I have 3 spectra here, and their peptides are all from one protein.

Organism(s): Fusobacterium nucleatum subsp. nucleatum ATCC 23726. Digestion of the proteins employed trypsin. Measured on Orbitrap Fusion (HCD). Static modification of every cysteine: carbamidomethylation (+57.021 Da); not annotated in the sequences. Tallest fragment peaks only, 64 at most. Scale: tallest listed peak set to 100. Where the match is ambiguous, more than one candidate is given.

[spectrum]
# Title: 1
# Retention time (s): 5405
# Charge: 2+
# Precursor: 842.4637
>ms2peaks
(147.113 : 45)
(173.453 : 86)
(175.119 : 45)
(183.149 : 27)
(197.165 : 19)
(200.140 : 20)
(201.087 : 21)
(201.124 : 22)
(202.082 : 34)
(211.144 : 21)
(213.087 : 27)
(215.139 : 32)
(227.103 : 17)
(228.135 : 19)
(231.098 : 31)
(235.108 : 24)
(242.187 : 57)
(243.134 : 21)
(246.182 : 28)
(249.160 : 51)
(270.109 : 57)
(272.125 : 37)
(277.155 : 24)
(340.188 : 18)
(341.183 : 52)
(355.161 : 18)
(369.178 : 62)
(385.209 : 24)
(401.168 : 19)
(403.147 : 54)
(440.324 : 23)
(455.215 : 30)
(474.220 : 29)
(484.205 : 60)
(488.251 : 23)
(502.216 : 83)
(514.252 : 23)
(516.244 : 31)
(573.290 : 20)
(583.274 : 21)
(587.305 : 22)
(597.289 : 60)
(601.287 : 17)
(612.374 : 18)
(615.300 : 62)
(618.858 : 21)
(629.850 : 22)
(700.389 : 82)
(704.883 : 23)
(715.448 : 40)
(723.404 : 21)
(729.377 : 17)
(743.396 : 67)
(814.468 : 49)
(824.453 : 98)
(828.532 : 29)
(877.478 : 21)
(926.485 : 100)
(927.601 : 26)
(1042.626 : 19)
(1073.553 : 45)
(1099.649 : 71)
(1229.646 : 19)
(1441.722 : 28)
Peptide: YLNGHGDVIAGLVVTR [99%]
Interpreted peaks:
- 175.119: y1
- 249.160: a2
- 277.155: b2
- 618.858: y12++
- 704.883: b14++
- 715.448: y7
- 828.532: y8
- 927.601: y9
- 1042.626: y10
- 1099.649: y11

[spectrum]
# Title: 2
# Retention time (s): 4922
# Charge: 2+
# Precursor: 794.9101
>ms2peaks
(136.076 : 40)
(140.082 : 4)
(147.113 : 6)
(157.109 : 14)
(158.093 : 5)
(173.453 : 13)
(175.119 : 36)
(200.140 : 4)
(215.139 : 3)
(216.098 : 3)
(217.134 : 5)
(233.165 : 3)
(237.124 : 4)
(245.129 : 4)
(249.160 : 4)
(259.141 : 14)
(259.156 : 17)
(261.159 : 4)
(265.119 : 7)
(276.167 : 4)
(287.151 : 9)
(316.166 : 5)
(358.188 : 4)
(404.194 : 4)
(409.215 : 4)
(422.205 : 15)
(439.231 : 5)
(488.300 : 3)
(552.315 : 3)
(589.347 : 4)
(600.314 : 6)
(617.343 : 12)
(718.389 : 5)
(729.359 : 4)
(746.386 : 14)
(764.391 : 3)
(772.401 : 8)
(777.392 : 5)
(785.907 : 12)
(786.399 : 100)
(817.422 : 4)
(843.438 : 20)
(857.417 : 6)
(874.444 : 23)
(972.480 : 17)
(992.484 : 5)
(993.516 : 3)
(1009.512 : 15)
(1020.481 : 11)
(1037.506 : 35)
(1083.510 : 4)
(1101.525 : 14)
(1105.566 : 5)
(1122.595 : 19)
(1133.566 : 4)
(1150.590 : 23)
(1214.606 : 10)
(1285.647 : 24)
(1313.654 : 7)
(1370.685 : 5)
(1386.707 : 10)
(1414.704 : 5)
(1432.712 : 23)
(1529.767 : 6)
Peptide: RFALEEAGYIYTR [99%]
Interpreted peaks:
- 136.076: immonium Y
- 157.109: y1-H2O
- 158.093: y1-NH3
- 175.119: y1
- 237.124: internal YT-CO
- 259.141: y2-NH3
- 265.119: internal YT
- 276.167: y2
- 287.151: b2-NH3
- 358.188: b3-NH3
- 409.215: b7++
- 422.205: y3-NH3
- 439.231: y3
- 488.300: b4
- 552.315: y4
- 589.347: a5
- 600.314: b5-NH3
- 617.343: b5
- 718.389: a6
- 729.359: b6-NH3
- 746.386: b6
- 772.401: y6
- 785.907: p-H2O++
- 786.399: p-NH3++
- 817.422: b7
- 843.438: y7
- 857.417: b8-NH3
- 874.444: b8
- 972.480: y8
- 1009.512: a9
- 1020.481: b9-NH3
- 1037.506: b9
- 1083.510: y9-H2O
- 1101.525: y9
- 1122.595: a10
- 1133.566: b10-NH3
- 1150.590: b10
- 1214.606: y10
- 1285.647: y11
- 1313.654: b11
- 1386.707: a12
- 1414.704: b12
- 1432.712: y12

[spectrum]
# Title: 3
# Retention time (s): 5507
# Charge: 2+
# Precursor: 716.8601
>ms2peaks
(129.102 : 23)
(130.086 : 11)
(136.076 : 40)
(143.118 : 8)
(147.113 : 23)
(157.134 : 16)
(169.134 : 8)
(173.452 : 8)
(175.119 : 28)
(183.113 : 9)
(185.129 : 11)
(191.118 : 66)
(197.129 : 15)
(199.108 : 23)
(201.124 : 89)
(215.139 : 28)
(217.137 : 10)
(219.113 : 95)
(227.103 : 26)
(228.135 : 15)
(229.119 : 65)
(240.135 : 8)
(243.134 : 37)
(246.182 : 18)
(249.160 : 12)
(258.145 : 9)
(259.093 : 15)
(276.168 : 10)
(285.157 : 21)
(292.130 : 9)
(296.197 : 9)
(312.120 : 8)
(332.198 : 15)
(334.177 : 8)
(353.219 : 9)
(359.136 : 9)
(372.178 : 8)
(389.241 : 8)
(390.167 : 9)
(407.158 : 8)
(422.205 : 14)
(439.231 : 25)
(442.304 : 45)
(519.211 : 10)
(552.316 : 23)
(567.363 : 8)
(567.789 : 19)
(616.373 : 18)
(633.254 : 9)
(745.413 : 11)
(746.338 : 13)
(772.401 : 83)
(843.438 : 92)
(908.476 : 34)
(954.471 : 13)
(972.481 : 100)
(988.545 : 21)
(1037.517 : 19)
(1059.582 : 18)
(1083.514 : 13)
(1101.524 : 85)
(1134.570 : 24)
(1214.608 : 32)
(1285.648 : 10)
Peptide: FALEEAGYIYTR [99%]
Interpreted peaks:
- 136.076: immonium Y
- 157.134: internal AL-CO
- 175.119: y1
- 185.129: internal AL
- 191.118: a2
- 215.139: internal LE-CO
- 219.113: b2
- 243.134: internal LE
- 259.093: internal EE
- 276.168: y2
- 292.130: internal AGY
- 332.198: b3
- 334.177: internal GYI
- 372.178: internal LEE
- 422.205: y3-NH3
- 439.231: y3
- 552.316: y4
- 772.401: y6
- 843.438: y7
- 954.471: y8-H2O
- 972.481: y8
- 1083.514: y9-H2O
- 1101.524: y9
- 1214.608: y10
- 1285.648: y11

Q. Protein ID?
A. L-methionine gamma-lyase (FN1419, Q8RDT4).

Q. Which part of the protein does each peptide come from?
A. RFALEEAGYIYTR (46-58), FALEEAGYIYTR (47-58), YLNGHGDVIAGLVVTR (210-225).

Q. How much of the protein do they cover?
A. 29 of 395 residues, which is 7%.